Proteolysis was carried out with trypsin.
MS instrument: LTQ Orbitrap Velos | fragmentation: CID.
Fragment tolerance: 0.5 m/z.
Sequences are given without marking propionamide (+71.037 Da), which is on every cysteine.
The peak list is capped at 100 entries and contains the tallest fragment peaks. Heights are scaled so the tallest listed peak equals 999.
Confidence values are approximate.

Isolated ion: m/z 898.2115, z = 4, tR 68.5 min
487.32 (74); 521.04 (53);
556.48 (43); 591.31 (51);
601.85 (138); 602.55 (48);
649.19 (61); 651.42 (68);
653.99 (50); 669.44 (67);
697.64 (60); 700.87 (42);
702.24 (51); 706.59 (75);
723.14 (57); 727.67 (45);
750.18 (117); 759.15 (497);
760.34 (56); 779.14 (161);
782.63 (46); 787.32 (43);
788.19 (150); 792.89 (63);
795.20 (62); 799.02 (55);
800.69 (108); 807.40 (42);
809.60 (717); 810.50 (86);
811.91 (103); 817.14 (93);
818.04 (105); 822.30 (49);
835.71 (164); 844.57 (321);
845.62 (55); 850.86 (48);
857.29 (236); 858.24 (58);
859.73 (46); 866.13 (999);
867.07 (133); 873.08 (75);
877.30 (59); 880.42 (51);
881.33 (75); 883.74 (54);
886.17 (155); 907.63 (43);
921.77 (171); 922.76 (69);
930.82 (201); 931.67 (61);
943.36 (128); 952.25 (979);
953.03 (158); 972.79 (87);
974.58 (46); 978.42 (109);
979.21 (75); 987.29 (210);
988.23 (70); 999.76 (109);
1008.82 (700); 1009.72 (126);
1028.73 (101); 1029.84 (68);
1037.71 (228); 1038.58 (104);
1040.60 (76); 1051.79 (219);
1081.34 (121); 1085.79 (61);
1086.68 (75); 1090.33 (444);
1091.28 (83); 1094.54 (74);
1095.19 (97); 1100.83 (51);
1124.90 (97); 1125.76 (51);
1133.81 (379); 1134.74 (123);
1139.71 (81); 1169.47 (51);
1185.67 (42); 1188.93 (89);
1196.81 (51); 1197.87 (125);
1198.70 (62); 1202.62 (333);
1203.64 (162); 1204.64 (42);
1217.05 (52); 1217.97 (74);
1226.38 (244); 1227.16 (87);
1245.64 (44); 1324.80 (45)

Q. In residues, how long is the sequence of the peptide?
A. The peptide is 34 residues long.

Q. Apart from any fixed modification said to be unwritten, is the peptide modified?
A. Nope.

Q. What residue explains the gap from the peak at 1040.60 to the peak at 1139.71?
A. A residue mass of 99.07, that of valine (V), matches the observed gap of 99.11.

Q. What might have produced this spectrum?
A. LRNEGVLEEVGGASYLTALTNTVPTAANVSHYSR, secure

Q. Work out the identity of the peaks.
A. y5 at 649.19, y11 at 1202.62, y14++ at 759.15, y15++ at 809.60, y16++ at 866.13, y18++ at 952.25, y19++ at 1008.82, y20++ at 1090.33, y21++ at 1133.81, y23++ at 1197.87, y24++ at 1226.38, y24+++ at 818.04, b6 at 669.44, b9 at 1040.60, b10 at 1139.71, b13 at 1324.80, b15++ at 788.19, b16++ at 844.57, b19++ at 987.29, b20++ at 1037.71, b17-H2O++ at 886.17, b20-H2O++ at 1028.73, y11 isotope at 1203.64

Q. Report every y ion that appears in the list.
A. y5, y11, y14, y15, y16, y18, y19, y20, y21, y23 and y24.

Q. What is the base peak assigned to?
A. m/z 866.13, ion y16++, the last 16 residues (LTNTVPTAANVSHYSR), charge 2+.

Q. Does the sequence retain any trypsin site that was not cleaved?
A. Missed cleavage count: 1; located after R2.

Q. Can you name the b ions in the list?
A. b6, b9, b10, b13, b15, b16, b19 and b20.